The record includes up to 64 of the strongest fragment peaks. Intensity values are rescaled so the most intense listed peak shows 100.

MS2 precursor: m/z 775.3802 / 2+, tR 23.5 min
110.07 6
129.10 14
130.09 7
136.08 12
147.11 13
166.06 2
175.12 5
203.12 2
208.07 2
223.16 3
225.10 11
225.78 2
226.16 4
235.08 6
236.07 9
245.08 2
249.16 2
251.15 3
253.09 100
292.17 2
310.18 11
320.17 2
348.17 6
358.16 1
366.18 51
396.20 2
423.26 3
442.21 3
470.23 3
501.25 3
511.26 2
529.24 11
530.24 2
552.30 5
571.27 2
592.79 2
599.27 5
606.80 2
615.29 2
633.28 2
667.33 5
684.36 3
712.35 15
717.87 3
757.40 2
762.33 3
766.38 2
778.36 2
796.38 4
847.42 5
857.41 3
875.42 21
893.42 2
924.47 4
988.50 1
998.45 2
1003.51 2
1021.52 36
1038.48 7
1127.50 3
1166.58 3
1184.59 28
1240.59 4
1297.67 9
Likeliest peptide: DHIYPKEDELYK
Confidence in the match: 99%
Modified residues: none | Molecular formula: C71H104N16O23 | Calculated mass: 1548.7460 Da | Error: -0.1 ppm | Matched intensity: 83% | Bonds covered: 11 of 11 | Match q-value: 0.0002
Ions assigned: 147.11 = y1; 310.18 = y2; 423.26 = y3; 552.30 = y4; 667.33 = y5; 796.38 = y6; 924.47 = y7; 1021.52 = y8; 511.26 = y8²⁺; 1184.59 = y9; 592.79 = y9²⁺; 1297.67 = y10; 717.87 = y11²⁺; 253.09 = b2; 366.18 = b3; 529.24 = b4; 998.45 = b8; 1127.50 = b9; 1240.59 = b10; 129.10 = y1-H2O; 130.09 = y1-NH3; 292.17 = y2-H2O; 778.36 = y6-H2O; 1003.51 = y8-H2O; 1166.58 = y9-H2O; 235.08 = b2-H2O; 348.17 = b3-H2O; 225.10 = a2; 501.25 = a4; 766.38 = prec-H2O²⁺; 223.16 = internal HI-CO; 226.16 = internal PK; 245.08 = internal ED; 251.15 = internal HI; 358.16 = internal DEL; 470.23 = internal PKED; 599.27 = internal PKEDE; 712.35 = internal PKEDEL; 110.07 = imm H; 136.08 = imm Y

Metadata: The biological source of the sample is Triticum aestivum. Sample conditions: material: protoplasts; genotype: transient expression of TaSGT1-GFP; treatment: bait TaSGT1-GFP; time: 16 h after transfection; extract: immunoprecipitation eluate. Protease used: trypsin. MS/MS fragmentation: HCD.